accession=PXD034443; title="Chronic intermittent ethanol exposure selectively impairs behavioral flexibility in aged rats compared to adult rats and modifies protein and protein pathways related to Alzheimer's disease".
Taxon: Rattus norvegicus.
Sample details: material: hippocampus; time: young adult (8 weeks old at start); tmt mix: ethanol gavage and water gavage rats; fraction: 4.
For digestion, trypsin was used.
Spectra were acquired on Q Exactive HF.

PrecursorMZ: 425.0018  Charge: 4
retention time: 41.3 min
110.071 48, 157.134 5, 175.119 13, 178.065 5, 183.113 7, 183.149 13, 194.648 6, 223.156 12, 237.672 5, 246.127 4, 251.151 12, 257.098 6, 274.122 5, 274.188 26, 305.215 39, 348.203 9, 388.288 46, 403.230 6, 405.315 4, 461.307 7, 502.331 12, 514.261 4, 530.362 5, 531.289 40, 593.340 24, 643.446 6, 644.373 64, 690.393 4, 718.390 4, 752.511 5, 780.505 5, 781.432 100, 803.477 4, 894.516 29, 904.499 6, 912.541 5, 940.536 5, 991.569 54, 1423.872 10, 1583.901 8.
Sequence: IC(cam)K(tmtpro)PLHIQEVR
Estimated confidence: almost certain
Molecular formula: C69[13C]7H130N20[15N]2O19S; Calculated mass: 1695.9779 Da; Bond coverage: 10 of 10; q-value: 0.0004; Protein match: Acyl-CoA thioesterase 9 (Acot9, F7ETS0); Location: 30-40; Taxon: Rattus norvegicus; Residues whose order the peaks leave open: none
Annotation:
110.071 48 immonium H, 157.134 5 unknown, 175.119 13 y1, 178.065 5 unknown, 183.113 7 unknown, 183.149 13 unknown, 194.648 6 unknown, 223.156 12 internal LH-CO, 237.672 5 unknown, 246.127 4 a2, 251.151 12 internal LH, 257.098 6 unknown, 274.122 5 b2, 274.188 26 y2, 305.215 39 intact tag, 348.203 9 internal PLH, 388.288 46 unknown, 403.230 6 y3, 405.315 4 unknown, 461.307 7 unknown, 502.331 12 unknown, 514.261 4 y4-NH3, 530.362 5 internal K(tmtpro)P, 531.289 40 y4, 593.340 24 internal C(cam)K(tmtpro), 643.446 6 internal K(tmtpro)PL, 644.373 64 y5, 690.393 4 internal C(cam)K(tmtpro)P, 718.390 4 internal PLHIQE, 752.511 5 unknown, 780.505 5 internal K(tmtpro)PLH, 781.432 100 y6, 803.477 4 b4, 894.516 29 y7, 904.499 6 unknown, 912.541 5 unknown, 940.536 5 unknown, 991.569 54 y8, 1423.872 10 y9, 1583.901 8 y10.